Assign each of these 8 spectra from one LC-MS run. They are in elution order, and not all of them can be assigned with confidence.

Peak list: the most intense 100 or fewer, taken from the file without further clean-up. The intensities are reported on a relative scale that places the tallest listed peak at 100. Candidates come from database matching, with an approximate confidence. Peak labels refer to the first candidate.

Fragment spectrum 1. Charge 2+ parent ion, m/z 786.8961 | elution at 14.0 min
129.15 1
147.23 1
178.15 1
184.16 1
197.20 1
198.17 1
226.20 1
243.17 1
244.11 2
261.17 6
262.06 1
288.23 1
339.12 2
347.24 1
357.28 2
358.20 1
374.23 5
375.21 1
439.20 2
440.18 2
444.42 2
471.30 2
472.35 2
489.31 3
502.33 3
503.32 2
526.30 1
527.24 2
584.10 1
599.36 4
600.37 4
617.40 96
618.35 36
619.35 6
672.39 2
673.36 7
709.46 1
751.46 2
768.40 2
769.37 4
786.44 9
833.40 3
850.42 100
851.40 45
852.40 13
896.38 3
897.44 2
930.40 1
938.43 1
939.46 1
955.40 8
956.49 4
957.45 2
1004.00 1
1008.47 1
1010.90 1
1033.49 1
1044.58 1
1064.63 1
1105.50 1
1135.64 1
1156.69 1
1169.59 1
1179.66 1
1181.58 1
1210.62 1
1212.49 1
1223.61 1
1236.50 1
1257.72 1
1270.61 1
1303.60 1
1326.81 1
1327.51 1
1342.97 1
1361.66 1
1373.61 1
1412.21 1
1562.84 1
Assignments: nothing assigned
Assignment: unassigned

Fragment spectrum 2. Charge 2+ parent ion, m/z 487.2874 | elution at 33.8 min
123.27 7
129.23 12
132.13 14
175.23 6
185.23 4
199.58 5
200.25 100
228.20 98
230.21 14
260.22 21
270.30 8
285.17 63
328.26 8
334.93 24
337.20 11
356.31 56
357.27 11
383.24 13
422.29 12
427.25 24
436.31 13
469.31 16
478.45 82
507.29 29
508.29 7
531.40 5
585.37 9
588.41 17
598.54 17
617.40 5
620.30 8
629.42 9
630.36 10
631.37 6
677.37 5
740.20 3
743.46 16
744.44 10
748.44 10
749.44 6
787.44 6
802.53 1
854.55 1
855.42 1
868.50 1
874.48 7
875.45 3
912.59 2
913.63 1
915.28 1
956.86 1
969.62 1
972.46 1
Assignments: nothing assigned
Assignment: unassigned

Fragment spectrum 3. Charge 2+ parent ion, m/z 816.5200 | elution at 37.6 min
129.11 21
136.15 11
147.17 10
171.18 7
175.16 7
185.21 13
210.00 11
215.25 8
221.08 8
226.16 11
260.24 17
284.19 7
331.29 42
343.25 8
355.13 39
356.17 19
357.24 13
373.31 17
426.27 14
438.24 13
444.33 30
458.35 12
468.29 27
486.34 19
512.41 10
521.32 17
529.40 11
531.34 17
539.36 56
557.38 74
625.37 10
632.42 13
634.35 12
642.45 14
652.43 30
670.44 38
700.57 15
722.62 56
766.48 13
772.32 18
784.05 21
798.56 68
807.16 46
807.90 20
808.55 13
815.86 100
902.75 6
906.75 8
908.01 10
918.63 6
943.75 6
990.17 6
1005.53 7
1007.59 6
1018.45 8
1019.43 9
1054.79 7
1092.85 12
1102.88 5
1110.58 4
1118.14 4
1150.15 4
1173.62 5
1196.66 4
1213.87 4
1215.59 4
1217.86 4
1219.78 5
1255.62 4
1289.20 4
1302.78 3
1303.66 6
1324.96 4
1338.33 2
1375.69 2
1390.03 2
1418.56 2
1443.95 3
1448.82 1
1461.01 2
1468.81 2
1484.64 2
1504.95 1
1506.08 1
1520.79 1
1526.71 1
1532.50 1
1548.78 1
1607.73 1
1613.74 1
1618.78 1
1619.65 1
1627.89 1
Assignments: nothing assigned
Assignment: no peptide assigned

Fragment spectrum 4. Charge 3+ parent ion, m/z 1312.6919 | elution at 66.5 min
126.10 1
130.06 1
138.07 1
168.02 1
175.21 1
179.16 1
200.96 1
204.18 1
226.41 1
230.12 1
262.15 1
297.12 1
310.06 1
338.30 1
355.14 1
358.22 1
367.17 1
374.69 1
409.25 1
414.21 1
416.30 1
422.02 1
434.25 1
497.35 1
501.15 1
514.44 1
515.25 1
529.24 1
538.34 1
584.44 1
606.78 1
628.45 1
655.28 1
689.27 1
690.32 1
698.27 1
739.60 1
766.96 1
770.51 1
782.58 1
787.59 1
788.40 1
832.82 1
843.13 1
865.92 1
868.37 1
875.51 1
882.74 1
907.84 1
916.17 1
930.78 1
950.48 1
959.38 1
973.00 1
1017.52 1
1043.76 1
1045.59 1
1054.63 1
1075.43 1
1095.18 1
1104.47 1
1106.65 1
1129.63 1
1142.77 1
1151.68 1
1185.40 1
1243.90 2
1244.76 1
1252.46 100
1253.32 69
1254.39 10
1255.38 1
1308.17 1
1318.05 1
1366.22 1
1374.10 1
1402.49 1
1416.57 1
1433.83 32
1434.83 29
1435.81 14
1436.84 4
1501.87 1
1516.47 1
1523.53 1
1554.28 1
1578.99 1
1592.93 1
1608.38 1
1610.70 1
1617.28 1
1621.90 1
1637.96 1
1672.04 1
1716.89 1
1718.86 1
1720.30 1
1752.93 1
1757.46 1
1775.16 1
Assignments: nothing assigned
Assignment: unassigned

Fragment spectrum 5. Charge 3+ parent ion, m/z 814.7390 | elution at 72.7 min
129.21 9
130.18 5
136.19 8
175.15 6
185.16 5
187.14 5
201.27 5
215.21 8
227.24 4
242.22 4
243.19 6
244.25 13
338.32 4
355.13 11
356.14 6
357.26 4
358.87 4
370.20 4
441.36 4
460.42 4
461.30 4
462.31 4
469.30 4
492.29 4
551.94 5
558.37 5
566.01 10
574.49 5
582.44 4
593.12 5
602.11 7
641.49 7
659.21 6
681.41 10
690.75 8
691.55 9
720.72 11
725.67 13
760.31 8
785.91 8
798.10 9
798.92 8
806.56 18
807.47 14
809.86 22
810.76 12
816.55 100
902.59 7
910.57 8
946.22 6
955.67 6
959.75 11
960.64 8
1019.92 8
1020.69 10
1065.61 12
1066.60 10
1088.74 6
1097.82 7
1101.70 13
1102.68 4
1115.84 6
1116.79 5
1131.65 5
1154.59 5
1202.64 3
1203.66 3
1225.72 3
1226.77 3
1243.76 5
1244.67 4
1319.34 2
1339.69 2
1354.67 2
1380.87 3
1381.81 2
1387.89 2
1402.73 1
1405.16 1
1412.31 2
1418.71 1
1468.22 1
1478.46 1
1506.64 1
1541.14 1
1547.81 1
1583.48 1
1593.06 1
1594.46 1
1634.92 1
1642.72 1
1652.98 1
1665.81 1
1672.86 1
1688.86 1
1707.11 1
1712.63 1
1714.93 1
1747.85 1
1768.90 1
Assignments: nothing assigned
Assignment: unassigned

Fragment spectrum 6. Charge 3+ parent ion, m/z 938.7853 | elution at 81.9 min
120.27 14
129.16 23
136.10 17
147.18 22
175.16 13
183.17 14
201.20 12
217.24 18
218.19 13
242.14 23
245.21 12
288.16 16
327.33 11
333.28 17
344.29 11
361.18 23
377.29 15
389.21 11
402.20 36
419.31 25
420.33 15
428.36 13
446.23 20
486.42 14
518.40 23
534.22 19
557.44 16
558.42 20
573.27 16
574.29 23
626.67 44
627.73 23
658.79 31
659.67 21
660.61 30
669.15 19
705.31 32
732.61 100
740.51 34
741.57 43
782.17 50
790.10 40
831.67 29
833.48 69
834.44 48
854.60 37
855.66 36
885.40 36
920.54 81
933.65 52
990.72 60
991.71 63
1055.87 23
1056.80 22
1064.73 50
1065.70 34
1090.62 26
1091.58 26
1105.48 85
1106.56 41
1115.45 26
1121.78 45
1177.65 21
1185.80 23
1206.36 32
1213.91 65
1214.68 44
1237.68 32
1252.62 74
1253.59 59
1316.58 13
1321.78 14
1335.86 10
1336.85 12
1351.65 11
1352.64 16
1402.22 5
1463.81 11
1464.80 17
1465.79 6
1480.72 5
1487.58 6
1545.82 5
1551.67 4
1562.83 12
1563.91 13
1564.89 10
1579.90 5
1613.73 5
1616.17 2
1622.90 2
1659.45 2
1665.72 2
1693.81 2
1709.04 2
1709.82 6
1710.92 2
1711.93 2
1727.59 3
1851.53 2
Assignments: 147.18 y1, 361.18 y3, 1105.48 y10, 1252.62 y11, 1351.65 y12, 831.67 y15^2+, 1064.73 y18^2+, 1463.81 b12, 732.61 b12^2+, 1562.83 b13, 1709.82 b14, 129.16 y1-H2O, 242.14 y2-H2O, 669.15 b6-H2O, 1545.82 b13-NH3, 344.29 y3-NH3 or b6^2+, 782.17 b13^2+ or y20^3+, 120.27 imm(F), 136.10 imm(Y), 1106.56 y10 13C, 1253.59 y11 13C, 1563.91 b13 13C, 1710.92 b14 13C
Assignment: VDQEQSRM[+15.9949]YPNVVFSLC[+57.0215]SEPATLK
Match probability: 0.60
Runners-up: none

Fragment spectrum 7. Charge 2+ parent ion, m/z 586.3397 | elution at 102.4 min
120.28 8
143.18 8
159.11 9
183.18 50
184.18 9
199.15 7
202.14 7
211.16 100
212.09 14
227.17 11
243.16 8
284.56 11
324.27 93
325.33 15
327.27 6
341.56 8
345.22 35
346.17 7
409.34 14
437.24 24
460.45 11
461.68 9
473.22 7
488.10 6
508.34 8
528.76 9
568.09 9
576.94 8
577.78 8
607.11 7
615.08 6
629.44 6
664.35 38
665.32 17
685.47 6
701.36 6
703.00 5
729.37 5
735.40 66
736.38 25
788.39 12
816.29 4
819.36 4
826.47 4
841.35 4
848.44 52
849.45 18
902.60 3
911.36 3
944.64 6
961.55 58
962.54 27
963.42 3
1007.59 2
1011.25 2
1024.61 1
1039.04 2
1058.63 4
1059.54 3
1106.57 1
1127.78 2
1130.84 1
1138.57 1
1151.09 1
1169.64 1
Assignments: nothing assigned
Assignment: unidentified

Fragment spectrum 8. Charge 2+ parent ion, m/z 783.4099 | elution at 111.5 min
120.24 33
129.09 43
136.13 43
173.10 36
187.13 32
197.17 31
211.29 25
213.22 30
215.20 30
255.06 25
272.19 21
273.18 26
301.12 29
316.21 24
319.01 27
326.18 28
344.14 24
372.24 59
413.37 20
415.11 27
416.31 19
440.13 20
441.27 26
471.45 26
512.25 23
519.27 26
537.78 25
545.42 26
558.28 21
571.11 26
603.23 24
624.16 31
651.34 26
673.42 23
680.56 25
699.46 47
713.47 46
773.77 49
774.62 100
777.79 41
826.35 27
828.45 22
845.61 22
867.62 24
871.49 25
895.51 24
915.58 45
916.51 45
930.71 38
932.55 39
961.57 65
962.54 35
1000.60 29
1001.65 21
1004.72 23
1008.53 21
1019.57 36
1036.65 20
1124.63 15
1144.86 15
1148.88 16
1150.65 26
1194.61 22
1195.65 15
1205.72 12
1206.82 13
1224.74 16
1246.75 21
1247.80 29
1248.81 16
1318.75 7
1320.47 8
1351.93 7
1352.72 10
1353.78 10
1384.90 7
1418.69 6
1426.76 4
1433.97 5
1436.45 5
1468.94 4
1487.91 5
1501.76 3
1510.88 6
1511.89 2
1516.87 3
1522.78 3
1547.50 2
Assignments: nothing assigned
Assignment: no reliable match

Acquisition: Sample species: Arabidopsis thaliana. Affinity purification-mass spectrometry was used to identify proteins interacting with the Arabidopsis histone H3K4 methyltransferase SDG2 and the COMPASS-like subunit S2Lb. Immunoprecipitates from myc-SDG2 and S2Lb-GFP expressing seedlings were compared with wild-type seedling controls across biological replicates. Sample conditions: material: seedlings; time: 10 days old. The digesting enzyme was trypsin. Recorded on Orbitrap Fusion. Low-resolution MS/MS; allow 0.5 m/z on fragment masses.